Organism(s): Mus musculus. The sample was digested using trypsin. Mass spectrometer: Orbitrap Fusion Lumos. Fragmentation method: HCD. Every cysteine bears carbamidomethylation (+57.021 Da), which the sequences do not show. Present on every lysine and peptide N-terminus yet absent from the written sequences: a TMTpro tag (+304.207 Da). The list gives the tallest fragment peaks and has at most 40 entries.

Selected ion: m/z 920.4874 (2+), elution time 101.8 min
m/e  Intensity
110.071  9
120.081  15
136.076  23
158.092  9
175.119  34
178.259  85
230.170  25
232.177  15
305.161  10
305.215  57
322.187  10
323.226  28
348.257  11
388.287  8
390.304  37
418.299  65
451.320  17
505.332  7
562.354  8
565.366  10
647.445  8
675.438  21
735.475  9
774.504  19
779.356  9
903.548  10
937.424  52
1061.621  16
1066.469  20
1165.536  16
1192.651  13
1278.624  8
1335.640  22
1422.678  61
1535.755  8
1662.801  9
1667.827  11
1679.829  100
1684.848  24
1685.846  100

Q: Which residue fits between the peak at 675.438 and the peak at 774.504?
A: gap=99.066; residue=valine (V); residue mass=99.068

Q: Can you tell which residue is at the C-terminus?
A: Residue: arginine (R).

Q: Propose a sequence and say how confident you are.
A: {"ISGLVEGTMYYFR": "99%"}

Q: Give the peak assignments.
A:
y1: 175.119
y2: 322.187
y5: 779.356
y7: 937.424
y8: 1066.469
y9: 1165.536
y10: 1278.624
y11: 1335.640
y12: 1422.678
b1: 418.299
b2: 505.332
b3: 562.354
b4: 675.438
b5: 774.504
b6: 903.548
b8: 1061.621
b9: 1192.651
y1-NH3: 158.092
y2-NH3: 305.161
a1: 390.304
a4: 647.445
F immonium: 120.081
Y immonium: 136.076
whole tag: 305.215

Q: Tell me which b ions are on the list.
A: b1, b2, b3, b4, b5, b6, b8 and b9.

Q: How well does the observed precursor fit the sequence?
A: A theoretical m/z of 920.4853 puts the error at +2.2 ppm.